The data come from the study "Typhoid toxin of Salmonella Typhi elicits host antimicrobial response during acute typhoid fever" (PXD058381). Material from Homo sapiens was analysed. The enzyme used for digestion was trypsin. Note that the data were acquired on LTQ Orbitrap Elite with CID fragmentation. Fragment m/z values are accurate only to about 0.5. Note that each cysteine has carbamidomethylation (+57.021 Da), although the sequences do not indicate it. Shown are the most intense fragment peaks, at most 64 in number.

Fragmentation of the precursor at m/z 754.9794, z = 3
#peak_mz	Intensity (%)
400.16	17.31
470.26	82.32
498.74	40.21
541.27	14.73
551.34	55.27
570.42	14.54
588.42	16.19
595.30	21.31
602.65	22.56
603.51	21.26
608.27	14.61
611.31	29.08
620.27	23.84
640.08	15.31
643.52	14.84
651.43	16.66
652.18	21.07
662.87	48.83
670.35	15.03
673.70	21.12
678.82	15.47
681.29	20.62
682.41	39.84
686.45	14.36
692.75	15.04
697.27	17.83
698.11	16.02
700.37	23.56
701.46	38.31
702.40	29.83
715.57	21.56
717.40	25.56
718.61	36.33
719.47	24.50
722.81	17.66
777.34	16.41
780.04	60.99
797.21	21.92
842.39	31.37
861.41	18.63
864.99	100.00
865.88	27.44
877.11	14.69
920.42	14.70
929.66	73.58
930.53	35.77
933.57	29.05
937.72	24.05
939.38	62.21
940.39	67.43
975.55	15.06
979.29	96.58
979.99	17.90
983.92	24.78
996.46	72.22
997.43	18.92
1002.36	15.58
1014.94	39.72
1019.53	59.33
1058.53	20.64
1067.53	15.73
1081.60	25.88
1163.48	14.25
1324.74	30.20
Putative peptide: KEDSCQLGYS[Formyl]AGPCMGMTSR (0.80); [Formyl]-KEDSCQLGYSAGPCMGMTSR (0.10)
Positional isomers that this scan does not fully resolve.
Species: Homo sapiens
Identified fragments, assuming the first: y5 (551.34), y6 (682.41), y7 (842.39), y8 (939.38), y8++ (470.26), y9 (996.46), y9++ (498.74), y10 (1067.53), b5 (620.27), b7 (861.41), b9 (1081.60), b9++ (541.27), b12 (1324.74), b12++ (662.87), y9 iso1 (997.43)